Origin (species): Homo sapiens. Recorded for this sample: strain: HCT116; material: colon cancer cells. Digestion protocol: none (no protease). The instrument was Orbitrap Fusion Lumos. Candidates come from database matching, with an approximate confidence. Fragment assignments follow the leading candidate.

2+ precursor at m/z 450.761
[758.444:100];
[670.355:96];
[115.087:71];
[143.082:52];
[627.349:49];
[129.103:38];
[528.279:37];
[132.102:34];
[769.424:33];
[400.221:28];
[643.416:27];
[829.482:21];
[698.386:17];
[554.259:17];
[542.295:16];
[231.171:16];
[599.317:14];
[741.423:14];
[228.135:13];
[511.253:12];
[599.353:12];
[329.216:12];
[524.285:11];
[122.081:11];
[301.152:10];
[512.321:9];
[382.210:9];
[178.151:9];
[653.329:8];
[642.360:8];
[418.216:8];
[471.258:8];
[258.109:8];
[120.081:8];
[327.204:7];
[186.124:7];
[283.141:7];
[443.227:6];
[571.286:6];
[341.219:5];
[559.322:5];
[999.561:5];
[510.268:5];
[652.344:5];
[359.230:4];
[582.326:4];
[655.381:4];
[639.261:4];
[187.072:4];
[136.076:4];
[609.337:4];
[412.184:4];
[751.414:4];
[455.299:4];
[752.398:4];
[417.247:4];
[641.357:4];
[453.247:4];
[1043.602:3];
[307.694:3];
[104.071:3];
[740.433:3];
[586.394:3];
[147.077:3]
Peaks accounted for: a2 (115.087), y1 (132.102), b2 (143.082), int GK (186.124), int AD (187.072), int VQ (228.135), y2 (231.171), b3 (258.109), int DGK (301.152), int VQV (327.204), y3-H2O (341.219), y3 (359.230), int DGKV (400.221), b5 (443.227), int KVQV (455.299), b6-H2O (524.285), b6 (542.295), y5 (586.394), a7 (642.360), y6 (643.416), b7-H2O (652.344), b7-NH3 (653.329), b7 (670.355), y7-H2O (740.433), y7-NH3 (741.423), b8-H2O (751.414), b8-NH3 (752.398), y7 (758.444), b8 (769.424), y8 (829.482)
Match: AADGKVQVL
Certainty: 99%
Formula: C39H69N11O13
Monoisotopic mass: 899.5076 Da
Explained intensity: 64%
Bonds covered: 8 of 8
Protein match: Complement factor D (CFD, P00746)
Measured neutral mass: 899.507 Da
Residues whose order the peaks leave open: none